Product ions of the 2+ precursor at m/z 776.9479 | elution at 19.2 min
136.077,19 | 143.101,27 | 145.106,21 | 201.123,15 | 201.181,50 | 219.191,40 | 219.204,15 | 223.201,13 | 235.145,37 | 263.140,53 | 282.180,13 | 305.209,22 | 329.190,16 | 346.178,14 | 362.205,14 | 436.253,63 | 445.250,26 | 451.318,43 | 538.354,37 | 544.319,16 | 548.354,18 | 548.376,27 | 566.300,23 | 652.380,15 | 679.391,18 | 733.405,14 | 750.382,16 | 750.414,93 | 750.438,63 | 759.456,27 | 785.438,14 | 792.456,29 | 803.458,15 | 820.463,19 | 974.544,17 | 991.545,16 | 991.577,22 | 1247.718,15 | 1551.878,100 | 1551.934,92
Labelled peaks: {"750.438": "y4", "263.140": "b2", "451.318": "y1", "235.145": "a2", "538.354": "y2", "445.250": "b4-H2O", "991.577": "y6", "136.077": "immonium Y", "974.544": "y6-NH3", "544.319": "b5-H2O", "803.458": "b7", "362.205": "b3", "733.405": "y4-NH3"}
Suggested sequence: VYVTVQLPDSK[iTRAQ8plex]
Confidence: 0.99
Modifications: an iTRAQ 8-plex tag on K11 | Intensity explained: 31% | Bond coverage: 6 of 10 | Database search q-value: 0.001 | Order not fixed by the main ion series: V1-Y2, T4-V5, Q6-L7, P8-D9

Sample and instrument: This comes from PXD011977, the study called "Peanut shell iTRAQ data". Sample origin: Arachis hypogaea. Sample conditions: run type: fraction series; material: shell; extract: high-pH reversed-phase peptide fraction; itraq channels: mixed treatment conditions. Proteins were cut into peptides with trypsin. Measurements were performed with TripleTOF 5600 as the instrument.